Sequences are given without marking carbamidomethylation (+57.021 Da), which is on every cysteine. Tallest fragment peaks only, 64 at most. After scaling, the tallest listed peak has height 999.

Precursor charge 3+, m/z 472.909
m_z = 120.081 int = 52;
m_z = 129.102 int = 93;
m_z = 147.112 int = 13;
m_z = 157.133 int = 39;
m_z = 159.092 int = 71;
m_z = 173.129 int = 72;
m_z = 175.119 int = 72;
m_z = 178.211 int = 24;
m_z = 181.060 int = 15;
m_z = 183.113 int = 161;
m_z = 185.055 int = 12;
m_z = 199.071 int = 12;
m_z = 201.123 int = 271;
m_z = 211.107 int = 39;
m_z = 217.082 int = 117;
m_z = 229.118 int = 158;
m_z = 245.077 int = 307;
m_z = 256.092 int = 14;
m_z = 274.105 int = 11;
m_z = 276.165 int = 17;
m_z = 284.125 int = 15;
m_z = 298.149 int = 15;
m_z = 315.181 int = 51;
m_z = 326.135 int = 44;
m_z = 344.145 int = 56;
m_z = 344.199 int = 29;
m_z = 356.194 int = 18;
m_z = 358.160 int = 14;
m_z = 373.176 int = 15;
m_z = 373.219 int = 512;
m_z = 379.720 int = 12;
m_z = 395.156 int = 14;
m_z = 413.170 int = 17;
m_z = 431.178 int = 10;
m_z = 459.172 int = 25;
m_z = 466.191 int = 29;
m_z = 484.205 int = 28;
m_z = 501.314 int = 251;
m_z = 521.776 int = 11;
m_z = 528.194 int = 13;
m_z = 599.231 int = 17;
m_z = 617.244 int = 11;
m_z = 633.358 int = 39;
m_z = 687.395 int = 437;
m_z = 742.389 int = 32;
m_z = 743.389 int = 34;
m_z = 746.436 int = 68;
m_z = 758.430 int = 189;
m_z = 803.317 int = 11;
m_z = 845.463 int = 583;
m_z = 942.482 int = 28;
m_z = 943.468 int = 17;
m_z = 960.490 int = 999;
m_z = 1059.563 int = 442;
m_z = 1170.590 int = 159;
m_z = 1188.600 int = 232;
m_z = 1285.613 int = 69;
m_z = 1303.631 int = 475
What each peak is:
ion	m/z
W immonium	159.092
y1+	175.119
a2+	201.123
b2-H2O+	211.107
N[Deamidated]E-CO internal	217.082
b2+	229.118
N[Deamidated]E internal	245.077
DSA-H2O internal	256.092
DSA internal	274.105
y2+	276.165
WK internal	315.181
N[Deamidated]EV-H2O internal	326.135
N[Deamidated]EV internal	344.145
y5++	344.199
y3-NH3+	356.194
b3+	358.160
y3+	373.219
y6++	379.720
EVDS internal	431.178
N[Deamidated]EVD internal	459.172
y4+	501.314
y5+	687.395
y6+	758.430
y7+	845.463
y8-H2O+	942.482
y8-NH3+	943.468
y8+	960.490
y9+	1059.563
y10-H2O+	1170.590
y10+	1188.600
y11-H2O+	1285.613
y11+	1303.631
Peptide call: LN[Deamidated]EVDSAWKPTR
Estimated probability: 85%
Could also be: none close
PTMs: deamidation on N2
Elemental formula: C62H97N17O21
Theoretical neutral mass: 1415.7045 Da
Bond coverage: 11 of 11
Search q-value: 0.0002
Order not fixed by the main ion series: none

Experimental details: Species listed for the study: Spodoptera frugiperda and Trichoplusia ni. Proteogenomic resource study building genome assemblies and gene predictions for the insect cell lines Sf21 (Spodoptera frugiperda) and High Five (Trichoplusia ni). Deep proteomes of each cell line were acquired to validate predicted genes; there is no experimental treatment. Conditions of this sample: strain: High Five; material: cells; extract: tryptic peptides, high pH reversed-phase prefractionated; method: MaxQuant Andromeda peak list, HCD FTMS. The peptides come from proteins digested with trypsin. Fragment peaks have been charge-reduced to 1+ wherever their charge could be determined.